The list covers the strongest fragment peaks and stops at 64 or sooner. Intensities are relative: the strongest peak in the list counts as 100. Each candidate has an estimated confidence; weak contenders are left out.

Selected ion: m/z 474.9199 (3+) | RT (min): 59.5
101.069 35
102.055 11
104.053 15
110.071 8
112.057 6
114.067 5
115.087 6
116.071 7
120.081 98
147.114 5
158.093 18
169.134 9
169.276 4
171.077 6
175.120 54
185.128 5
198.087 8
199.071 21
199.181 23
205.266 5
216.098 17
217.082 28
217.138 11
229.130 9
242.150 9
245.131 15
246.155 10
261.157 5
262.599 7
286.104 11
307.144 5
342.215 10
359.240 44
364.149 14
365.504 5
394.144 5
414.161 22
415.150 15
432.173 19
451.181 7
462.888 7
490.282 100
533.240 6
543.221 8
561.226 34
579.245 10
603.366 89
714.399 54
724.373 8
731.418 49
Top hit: QSSEFIQLMLAR
Confidence in the match: 0.99
Modifications: none; Molecular formula: C62H103N17O19S; Calculated monoisotopic mass: 1421.7337 Da; Precursor mass error: +2.9 ppm; Explained intensity: 82%; Observed mass: 1421.738 Da
Ion assignments:
175.120 y1+
246.155 y2+
359.240 y3+
490.282 y4+
603.366 y5+
731.418 y6+
216.098 b2+
432.173 b4+
579.245 b5+
158.093 y1-NH3+
229.130 y2-NH3+
342.215 y3-NH3+
714.399 y6-NH3+
198.087 b2-H2O+
199.071 b2-NH3+
286.104 b3-NH3+
414.161 b4-H2O+
415.150 b4-NH3+
561.226 b5-H2O+
185.128 internal-LA
217.082 internal-SE
217.138 internal-LM-CO
242.150 internal-IQ
245.131 internal-LM
364.149 internal-SEF
451.181 internal-SSEF
102.055 imm. E
104.053 imm. M
120.081 imm. F

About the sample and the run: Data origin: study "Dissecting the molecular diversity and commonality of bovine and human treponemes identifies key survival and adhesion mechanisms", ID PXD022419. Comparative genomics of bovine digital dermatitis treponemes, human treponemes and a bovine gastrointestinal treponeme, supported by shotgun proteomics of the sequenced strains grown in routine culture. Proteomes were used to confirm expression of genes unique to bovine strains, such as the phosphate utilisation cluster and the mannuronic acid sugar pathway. The sample: organism: Treponema pedis; material: cell pellet. Proteolysis: trypsin. For these measurements the instrument was Q Exactive.